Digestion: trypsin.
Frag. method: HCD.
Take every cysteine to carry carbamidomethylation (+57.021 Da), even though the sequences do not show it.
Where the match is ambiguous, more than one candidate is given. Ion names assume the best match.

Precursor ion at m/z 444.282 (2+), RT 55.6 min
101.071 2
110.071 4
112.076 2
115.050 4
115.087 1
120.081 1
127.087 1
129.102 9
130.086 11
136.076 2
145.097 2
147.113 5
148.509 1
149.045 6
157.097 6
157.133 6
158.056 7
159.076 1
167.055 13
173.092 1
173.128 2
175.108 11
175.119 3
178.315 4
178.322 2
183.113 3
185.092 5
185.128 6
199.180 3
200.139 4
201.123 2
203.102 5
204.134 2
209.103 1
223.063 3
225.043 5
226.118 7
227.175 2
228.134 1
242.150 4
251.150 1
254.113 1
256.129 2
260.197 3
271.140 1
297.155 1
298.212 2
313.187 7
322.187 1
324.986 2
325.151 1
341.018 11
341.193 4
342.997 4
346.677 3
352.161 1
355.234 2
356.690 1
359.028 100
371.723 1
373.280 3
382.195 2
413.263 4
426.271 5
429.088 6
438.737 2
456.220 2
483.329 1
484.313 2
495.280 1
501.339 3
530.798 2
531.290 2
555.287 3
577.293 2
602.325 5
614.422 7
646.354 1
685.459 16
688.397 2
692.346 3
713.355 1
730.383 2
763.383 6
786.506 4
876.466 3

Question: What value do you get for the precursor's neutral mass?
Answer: Taking the proton mass 1.00728 off the m/z and then multiplying by 2 gives 886.549 Da.

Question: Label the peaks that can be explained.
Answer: immonium Q 101.071, y1-H2O 129.102, y1-NH3 130.086, y1 147.113, a2 175.108, b2-H2O 185.092, b2 203.102, b3-H2O 256.129, y2 260.197, y3 373.280, y4-H2O 483.329, y4-NH3 484.313, y4 501.339, y5 614.422, y6 685.459, y7 786.506

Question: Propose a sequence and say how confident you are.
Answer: TTALQLLK, very strong

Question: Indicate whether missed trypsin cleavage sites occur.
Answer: There are none.